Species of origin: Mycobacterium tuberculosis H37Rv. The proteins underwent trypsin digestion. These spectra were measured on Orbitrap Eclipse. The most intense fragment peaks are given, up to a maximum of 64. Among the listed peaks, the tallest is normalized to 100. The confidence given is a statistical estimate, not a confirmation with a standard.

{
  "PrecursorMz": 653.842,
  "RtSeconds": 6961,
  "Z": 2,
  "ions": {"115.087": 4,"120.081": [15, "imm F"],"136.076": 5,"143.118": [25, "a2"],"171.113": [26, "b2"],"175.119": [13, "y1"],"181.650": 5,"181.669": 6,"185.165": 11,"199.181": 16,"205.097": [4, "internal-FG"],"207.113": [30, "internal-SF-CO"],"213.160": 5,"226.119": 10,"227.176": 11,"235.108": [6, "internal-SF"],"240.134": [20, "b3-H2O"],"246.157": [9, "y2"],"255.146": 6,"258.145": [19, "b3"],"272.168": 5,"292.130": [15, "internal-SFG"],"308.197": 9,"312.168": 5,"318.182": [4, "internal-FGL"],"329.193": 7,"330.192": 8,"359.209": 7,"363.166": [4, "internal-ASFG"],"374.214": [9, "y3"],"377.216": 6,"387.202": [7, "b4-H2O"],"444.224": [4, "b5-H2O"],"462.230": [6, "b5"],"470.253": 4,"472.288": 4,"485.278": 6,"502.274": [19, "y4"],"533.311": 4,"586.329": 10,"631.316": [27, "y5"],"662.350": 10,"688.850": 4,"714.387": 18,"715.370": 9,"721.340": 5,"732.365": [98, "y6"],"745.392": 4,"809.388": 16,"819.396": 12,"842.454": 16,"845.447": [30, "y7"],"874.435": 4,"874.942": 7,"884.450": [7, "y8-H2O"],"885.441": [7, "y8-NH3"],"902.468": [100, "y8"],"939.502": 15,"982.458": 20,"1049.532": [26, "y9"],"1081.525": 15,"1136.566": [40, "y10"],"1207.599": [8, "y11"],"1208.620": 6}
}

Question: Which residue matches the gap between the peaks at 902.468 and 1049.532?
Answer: Peak-to-peak difference 147.064; matches phenylalanine (F), residue mass 147.068.

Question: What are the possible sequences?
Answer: VASFGLTEQQAR (prob. 99%)

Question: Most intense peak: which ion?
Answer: At m/z 902.468 the ion is y8, which denotes the last 8 residues (GLTEQQAR), charge 1+.

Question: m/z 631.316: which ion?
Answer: The peak at m/z 631.316 is y5: the last 5 residues (EQQAR), charge 1+.

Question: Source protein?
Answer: Dihydrolipoyl dehydrogenase (lpdC, P9WHH9), residues 355 to 366.

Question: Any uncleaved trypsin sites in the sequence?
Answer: The peptide contains none.